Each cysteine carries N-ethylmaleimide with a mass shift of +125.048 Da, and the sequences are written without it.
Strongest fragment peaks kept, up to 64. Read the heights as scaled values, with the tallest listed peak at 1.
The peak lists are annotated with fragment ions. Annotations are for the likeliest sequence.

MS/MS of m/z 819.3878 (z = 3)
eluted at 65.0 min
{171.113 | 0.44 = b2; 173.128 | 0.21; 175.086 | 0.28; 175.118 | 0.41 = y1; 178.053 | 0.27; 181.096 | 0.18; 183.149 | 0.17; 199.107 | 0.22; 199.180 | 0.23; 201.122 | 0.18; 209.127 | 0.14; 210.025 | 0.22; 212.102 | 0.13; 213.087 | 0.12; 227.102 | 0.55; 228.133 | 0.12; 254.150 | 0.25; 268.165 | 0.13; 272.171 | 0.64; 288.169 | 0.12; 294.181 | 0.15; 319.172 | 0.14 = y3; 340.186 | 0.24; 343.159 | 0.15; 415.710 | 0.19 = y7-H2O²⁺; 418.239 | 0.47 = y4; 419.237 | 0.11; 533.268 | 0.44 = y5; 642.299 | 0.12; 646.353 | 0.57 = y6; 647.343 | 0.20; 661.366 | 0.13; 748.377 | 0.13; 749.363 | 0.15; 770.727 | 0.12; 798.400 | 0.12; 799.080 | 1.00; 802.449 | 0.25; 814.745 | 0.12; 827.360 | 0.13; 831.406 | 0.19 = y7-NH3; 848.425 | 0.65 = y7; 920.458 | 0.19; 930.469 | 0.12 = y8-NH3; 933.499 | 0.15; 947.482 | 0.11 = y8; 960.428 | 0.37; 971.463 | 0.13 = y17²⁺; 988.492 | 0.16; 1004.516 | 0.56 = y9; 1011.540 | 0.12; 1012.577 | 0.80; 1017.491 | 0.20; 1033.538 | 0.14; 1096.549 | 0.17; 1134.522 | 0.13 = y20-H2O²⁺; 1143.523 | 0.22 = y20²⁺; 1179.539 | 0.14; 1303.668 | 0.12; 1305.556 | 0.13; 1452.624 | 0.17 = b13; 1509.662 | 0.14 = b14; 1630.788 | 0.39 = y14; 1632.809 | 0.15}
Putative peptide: VASEQSSHPTCTVGVW[+15.9949]IDVGSR
Est. probability: 90%
Mods: oxidation on W16
Molecular formula: C104H162N30O37S
Mass error: -0.9 ppm
Intensity explained: 35%

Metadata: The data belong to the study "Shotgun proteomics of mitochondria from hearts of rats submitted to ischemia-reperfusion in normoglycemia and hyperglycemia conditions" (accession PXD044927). Source species: Rattus norvegicus. Proteolytic enzyme: trypsin. MS/MS acquired on Q Exactive HF.